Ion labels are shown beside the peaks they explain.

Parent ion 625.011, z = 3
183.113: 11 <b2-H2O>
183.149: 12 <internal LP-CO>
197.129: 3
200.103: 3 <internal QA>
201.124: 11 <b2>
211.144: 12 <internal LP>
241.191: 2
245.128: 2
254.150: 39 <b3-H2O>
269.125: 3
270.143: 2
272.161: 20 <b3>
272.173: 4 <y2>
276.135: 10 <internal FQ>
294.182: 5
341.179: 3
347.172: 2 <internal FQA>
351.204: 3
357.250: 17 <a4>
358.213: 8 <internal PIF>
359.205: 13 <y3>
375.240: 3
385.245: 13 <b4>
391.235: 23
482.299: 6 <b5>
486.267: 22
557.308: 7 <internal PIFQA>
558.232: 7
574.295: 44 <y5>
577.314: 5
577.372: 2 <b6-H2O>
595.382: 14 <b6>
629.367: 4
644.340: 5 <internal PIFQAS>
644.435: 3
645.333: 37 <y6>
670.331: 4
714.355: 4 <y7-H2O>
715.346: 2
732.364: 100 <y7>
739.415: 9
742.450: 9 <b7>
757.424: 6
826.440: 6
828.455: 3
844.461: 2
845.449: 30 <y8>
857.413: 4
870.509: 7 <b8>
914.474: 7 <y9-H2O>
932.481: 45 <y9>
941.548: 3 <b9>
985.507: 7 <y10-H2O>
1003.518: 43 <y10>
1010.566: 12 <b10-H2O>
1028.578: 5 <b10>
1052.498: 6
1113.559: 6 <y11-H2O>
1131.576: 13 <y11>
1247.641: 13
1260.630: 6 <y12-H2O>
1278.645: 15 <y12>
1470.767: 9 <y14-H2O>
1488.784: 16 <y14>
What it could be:
* LSALPIFQASLSASQSPR | 99%
Calculated monoisotopic mass: 1872.0105 Da | Bond coverage: 14 of 17 | Protein match: Nucleoporin NUP82 (NUP82, P40368) | Taxon: Saccharomyces cerevisiae

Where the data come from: Sample origin: Saccharomyces cerevisiae. Sample details: material: affinity pull-down eluate. Digestion enzyme: trypsin. The experiment used Orbitrap Fusion Lumos as its mass spectrometer. Processing: isotope clusters collapsed and converted to charge 1; other peaks left as measured.